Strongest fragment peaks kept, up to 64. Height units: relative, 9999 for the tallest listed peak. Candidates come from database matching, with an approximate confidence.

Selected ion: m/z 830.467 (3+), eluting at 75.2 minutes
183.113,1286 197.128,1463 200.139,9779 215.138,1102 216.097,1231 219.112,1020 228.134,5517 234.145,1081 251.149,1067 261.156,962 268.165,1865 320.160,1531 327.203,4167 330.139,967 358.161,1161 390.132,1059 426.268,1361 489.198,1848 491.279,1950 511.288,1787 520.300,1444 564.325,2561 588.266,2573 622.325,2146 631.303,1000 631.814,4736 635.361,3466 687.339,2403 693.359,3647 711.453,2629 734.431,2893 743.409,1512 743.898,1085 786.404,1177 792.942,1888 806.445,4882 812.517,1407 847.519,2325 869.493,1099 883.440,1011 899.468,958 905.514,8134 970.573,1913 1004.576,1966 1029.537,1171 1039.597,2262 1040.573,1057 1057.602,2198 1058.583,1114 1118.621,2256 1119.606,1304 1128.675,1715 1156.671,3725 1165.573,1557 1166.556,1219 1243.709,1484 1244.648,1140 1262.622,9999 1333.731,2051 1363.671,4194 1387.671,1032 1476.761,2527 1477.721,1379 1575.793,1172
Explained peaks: 234.145 y(2); 491.279 y(5); 622.325 y(6); 693.359 y(7); 806.445 y(8); 905.514 y(9); 1004.576 y(10); 1118.621 y(11); 1333.731 y(13); 711.453 b(6); 970.573 b(9); 1057.602 b(10); 1156.671 b(11); 1243.709 b(12); 743.409 b(14)²⁺; 792.942 b(15)²⁺; 1039.597 b(10)-H2O; 1040.573 b(10)-NH3; 520.300 b(10)-H2O²⁺; 1119.606 b(22)-H2O²⁺; 1128.675 a(11); 330.139 int(SQN)
Proposed sequence: RLIQSITGTSVSQNVVIAMSGISK (99%)
Chemical formula: C106H189N31O35S | Theoretical neutral mass: 2488.3683 Da | Protein match: Transcription initiation factor TFIID subunit 11 (Taf11, Q99JX1) | Residues: 136-159 | Taxon: Mus musculus | Observed mass: 2488.379 Da | Order taken from the database: R1-I6, T7-T9, S20-I22, S23-K24

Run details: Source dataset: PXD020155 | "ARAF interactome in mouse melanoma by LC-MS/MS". The sample under study is from Mus musculus. Sample details: strain: NRAS-mutated mouse melanoma cells; material: cultured melanoma cells; medium: HAM F-12 with 10% fetal bovine serum; extract: anti-ARAF immunoprecipitation, on-bead tryptic digest. Cleaved with trypsin. Instrument used: Q Exactive HF-X. Fragmentation used: HCD.